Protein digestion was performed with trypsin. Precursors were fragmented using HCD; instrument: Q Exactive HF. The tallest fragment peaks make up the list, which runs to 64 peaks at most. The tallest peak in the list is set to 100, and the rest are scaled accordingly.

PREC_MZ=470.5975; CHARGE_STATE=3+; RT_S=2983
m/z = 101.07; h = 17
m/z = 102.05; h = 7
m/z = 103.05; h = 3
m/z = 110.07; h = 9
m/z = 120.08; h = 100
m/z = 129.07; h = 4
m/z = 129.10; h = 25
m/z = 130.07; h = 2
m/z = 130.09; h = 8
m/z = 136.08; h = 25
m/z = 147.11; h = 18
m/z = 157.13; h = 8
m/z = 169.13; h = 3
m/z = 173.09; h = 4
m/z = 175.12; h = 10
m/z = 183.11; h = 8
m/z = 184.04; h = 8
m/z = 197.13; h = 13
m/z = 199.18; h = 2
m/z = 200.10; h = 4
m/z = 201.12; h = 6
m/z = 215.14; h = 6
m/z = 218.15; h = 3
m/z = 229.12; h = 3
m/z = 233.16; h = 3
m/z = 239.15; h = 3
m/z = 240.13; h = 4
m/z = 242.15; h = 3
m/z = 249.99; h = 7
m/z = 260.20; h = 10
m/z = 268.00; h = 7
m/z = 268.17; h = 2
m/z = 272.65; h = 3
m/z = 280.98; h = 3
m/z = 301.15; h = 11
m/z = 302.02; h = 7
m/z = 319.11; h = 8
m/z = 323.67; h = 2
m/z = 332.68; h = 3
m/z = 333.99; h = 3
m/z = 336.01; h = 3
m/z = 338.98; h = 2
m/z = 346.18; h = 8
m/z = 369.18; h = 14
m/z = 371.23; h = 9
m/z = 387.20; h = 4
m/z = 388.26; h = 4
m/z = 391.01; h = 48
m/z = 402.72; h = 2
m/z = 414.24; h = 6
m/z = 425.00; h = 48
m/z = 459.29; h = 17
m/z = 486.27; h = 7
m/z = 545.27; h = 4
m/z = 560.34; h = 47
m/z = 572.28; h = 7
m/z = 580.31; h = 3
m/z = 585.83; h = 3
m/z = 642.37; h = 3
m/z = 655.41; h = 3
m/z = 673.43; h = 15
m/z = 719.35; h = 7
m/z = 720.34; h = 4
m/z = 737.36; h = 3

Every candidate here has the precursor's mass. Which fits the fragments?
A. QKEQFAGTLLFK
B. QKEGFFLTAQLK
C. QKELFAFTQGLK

B: QKEGFFLTAQLK. The number of matched b and y ions is 1 for A, 8 for B and 2 for C.

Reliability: very high, 99%
Ion assignments:
- y1, 147.11
- y2, 260.20
- y3, 388.26
- y4, 459.29
- y5, 560.34
- y6, 673.43
- b6, 737.36
- b6(2+), 369.18
- y1-H2O, 129.10
- y1-NH3, 130.09
- y3-NH3, 371.23
- y6-H2O, 655.41
- b2-H2O, 239.15
- b2-NH3, 240.13
- b2-H2O(2+), 120.08
- b5-H2O, 572.28
- b6-H2O, 719.35
- b6-NH3, 720.34
- a1, 101.07
- internal TA, 173.09
- internal LT-H2O, 197.13
- internal AQ, 200.10
- internal LT, 215.14
- internal QL, 242.15
- internal TAQ, 301.15
- internal LTAQ, 414.24
- immonium E, 102.05